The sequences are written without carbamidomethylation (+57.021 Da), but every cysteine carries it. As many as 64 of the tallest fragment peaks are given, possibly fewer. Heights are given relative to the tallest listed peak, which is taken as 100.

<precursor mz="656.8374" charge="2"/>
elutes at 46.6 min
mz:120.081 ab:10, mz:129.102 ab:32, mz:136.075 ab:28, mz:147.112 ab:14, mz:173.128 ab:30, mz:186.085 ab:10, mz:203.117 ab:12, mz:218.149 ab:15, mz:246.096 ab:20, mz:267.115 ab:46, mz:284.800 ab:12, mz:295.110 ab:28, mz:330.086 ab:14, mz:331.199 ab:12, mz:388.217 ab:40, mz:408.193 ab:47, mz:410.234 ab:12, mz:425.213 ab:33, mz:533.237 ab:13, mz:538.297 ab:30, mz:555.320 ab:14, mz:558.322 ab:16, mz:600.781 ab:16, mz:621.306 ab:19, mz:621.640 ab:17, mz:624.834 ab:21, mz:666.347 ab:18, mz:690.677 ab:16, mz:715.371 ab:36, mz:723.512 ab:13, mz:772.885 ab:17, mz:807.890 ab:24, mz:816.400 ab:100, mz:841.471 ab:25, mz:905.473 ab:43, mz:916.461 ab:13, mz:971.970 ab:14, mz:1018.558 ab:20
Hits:
#1 M(+15.99)FLSM(+15.99)LGIGPSK (prob. 0.99)
Calculated monoisotopic mass: 1311.6567 Da
Explained intensity: 39%
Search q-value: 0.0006
Source protein: Uncharacterized protein (MSMEI_5730, I7GFU6)
Neutral mass: 1311.660 Da
Fragment matches:
147.112,y1
331.199,y3
388.217,y4
558.322,y6
905.473,y9
1018.558,y10
295.110,b2
408.193,b3
129.102,y1-18
841.471,y9-64
267.115,a2
624.834,precursor-64^2+
120.081,imm(F)

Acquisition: Sample origin: Mycolicibacterium smegmatis. Sample conditions: material: cells; genotype: CarD-FLAG; treatment: anhydrotetracycline induction; dose: 1 ng/mL anhydrotetracycline; time: exponential phase (6 h); medium: Middlebrook 7H9 with 0.2% glycerol and 0.05% Tween 80; extract: anti-FLAG immunoprecipitation eluate. Proteolytic enzyme: trypsin. MS2 spectra: HCD, acquired on Orbitrap Fusion Lumos.